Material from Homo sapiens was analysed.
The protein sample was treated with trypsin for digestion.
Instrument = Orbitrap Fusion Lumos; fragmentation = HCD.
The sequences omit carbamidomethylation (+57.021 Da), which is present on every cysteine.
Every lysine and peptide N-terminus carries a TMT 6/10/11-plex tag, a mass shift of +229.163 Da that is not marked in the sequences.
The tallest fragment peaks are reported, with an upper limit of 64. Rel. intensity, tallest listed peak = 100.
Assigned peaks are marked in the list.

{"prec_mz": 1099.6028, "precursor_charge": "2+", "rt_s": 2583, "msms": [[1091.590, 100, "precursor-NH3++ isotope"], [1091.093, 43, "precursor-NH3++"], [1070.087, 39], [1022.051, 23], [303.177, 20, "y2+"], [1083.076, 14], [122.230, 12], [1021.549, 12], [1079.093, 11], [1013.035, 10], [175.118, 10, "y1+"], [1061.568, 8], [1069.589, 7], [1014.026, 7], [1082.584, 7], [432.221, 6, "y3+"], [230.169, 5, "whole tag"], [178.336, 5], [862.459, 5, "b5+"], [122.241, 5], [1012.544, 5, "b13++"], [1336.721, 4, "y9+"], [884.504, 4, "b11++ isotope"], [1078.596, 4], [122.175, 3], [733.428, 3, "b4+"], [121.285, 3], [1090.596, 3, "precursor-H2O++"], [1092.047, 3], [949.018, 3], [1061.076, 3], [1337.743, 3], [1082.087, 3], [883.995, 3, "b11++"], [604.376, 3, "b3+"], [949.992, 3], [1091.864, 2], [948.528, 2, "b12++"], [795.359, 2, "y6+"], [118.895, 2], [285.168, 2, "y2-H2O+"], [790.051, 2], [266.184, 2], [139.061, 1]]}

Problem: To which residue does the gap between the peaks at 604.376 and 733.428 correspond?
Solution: Delta = 129.052; match: glutamate (E) (residue mass 129.043).

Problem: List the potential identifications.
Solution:
* AFREEAIKFSEEQR 99%

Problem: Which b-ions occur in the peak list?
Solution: b3, b4, b5, b11, b12 and b13.

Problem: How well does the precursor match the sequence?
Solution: Calc. m/z 1099.6021, error +0.6 ppm.

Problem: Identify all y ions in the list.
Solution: y1, y2, y3, y6 and y9.